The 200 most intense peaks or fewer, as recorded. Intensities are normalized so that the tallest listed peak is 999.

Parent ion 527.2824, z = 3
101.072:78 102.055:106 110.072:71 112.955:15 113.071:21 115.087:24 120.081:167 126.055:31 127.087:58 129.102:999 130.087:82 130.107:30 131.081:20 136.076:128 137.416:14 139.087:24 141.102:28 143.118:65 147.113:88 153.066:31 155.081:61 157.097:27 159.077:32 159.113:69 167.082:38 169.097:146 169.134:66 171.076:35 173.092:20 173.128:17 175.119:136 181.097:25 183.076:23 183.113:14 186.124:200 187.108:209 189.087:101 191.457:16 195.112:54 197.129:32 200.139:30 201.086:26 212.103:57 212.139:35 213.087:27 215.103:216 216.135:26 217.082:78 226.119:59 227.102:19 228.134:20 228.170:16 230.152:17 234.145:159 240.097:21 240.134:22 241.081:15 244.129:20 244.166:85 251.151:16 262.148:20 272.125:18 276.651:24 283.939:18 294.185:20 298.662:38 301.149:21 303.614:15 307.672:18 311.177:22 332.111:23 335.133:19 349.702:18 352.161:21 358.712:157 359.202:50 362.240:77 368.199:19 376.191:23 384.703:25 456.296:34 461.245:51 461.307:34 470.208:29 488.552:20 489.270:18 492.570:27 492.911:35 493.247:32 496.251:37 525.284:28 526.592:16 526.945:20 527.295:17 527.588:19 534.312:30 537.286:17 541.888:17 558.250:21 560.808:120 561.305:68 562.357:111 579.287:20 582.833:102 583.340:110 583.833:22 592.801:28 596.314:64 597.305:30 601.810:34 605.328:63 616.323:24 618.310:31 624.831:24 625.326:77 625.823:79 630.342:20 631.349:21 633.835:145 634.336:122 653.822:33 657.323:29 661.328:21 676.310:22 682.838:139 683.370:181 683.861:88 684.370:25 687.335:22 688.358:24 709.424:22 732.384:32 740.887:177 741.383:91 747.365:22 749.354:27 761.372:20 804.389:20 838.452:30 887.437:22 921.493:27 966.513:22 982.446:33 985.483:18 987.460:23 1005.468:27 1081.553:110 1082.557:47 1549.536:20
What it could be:
* VDVGKDQEFTVKSK | firm
Molecular formula: C69H114N18O24 | Calculated monoisotopic mass: 1578.8253 Da | Backbone bonds with an ion: 11 of 13 | Source protein: Filamin-A (FLNA, P21333) | Residues: 983-996 | Stretches of unproven order: D6-E8
Peaks accounted for:
- 147.113: y1
- 234.145: y2
- 362.240: y3
- 461.307: y4
- 562.357: y5
- 709.424: y6
- 1081.553: y9
- 605.328: y10(2+)
- 633.835: y11(2+)
- 683.370: y12(2+)
- 740.887: y13(2+)
- 215.103: b2
- 129.102: y1-18
- 130.087: y1-17
- 216.135: y2-18
- 624.831: y11-18(2+)
- 625.326: y11-17(2+)
- 187.108: a2
- 272.125: internal-DVG
- 301.149: internal-GKD
- 101.072: imm(Q)
- 102.055: imm(E)
- 120.081: imm(F)
- 130.107: y1-18 isotope
- 625.823: y11-17(2+) isotope
- 634.336: y11(2+) isotope
- 741.383: y13(2+) isotope
- 1082.557: y9 isotope

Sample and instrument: Derived from Homo sapiens. Sample conditions: material: peripheral blood mononuclear cells; treatment: inflammatory stimulation plus dexamethasone; extract: cytoplasmic proteins. Protease for the digest: trypsin. Fragmentation was carried out by HCD.